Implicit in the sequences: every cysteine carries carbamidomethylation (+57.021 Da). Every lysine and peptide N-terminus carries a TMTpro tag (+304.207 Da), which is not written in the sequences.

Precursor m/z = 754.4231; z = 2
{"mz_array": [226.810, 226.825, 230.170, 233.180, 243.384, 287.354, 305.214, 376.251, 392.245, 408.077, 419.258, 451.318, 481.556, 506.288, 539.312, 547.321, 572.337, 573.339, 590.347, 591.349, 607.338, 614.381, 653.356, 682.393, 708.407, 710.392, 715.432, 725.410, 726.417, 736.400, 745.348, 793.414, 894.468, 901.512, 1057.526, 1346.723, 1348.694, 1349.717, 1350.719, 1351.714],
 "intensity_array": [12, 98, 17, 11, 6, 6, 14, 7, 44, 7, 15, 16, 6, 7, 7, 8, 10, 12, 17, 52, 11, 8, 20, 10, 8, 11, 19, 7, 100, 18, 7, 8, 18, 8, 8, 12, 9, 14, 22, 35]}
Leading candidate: NSTWTYK - 0.99
Modified residues: only the fixed ones; Molecular formula: C57[13C]14H108N12[15N]4O19; Theoretical neutral mass: 1506.8328 Da; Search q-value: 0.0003; Protein match: ABC transporter, periplasmic domain (Bd1057, Q6MP13); Location: 118-124; Protein's organism: Bdellovibrio bacteriovorus; Order not fixed by the main ion series: none
Fragment ions:
305.214 cleaved tag
419.258 b1
451.318 y1
506.288 b2
607.338 b3
614.381 y2
715.432 y3
793.414 b4
894.468 b5
901.512 y4
1057.526 b6

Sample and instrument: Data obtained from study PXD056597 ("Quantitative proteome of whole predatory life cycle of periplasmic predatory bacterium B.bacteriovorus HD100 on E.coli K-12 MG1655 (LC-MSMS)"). The sample material stems from Bdellovibrio bacteriovorus HD100. Digested with trypsin. Instrument: Orbitrap Fusion Lumos.